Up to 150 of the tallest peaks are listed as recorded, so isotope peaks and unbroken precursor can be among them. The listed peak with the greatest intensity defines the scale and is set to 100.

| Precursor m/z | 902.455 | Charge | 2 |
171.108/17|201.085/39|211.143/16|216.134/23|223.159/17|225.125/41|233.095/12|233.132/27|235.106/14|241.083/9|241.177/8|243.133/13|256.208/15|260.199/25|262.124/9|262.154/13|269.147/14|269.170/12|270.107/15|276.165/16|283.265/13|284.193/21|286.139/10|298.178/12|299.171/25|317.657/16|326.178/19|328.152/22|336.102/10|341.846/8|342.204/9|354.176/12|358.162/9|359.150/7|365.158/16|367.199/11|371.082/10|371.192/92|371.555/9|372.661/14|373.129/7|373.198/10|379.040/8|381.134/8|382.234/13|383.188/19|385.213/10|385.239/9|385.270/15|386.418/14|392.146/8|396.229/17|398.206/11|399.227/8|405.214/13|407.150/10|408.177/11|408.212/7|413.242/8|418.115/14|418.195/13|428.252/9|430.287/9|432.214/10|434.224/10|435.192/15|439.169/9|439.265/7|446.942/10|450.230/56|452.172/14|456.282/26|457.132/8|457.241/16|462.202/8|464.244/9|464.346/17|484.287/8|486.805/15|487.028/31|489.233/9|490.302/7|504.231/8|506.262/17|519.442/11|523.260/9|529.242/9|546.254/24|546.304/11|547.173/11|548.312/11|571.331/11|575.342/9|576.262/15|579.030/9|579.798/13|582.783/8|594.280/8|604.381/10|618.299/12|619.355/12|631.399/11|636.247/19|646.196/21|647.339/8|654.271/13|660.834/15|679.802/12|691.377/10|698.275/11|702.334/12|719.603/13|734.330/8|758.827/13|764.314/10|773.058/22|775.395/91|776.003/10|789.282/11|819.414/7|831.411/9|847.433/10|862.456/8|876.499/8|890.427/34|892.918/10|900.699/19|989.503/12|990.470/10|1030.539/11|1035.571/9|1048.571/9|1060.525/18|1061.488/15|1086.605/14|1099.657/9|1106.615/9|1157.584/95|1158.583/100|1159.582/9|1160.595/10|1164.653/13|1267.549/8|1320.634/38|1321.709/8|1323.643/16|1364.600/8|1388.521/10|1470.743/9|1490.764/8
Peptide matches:
1) AELGIYPAVDPLDSTSR	confident
Modifications: none | Calculated monoisotopic mass: 1802.9050 Da | Explained intensity: 29% | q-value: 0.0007 | Specificity: one end was not made by the enzyme
Fragment matches: b2 = 201.09 | y2 = 262.15 | int(AVD) = 286.14 | b4 = 371.19 | int(ELGI) = 413.24 | y4-18 = 432.21 | y4 = 450.23 | b6 = 647.34 | y12^2 = 660.83 | y7 = 775.40 | y8 = 890.43 | y9 = 989.50 | y10 = 1060.53 | y11 = 1157.58 | y11 isotope = 1158.58 | y11 2nd isotope = 1159.58 | y11 3rd isotope = 1160.60 | y12 = 1320.63 | y14 = 1490.76

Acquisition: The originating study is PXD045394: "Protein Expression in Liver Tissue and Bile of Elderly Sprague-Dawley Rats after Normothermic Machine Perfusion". The sample originates from Rattus norvegicus. Experimental condition: strain: Sprague-Dawley; material: liver tissue. Protease: trypsin. Instrument: impact II.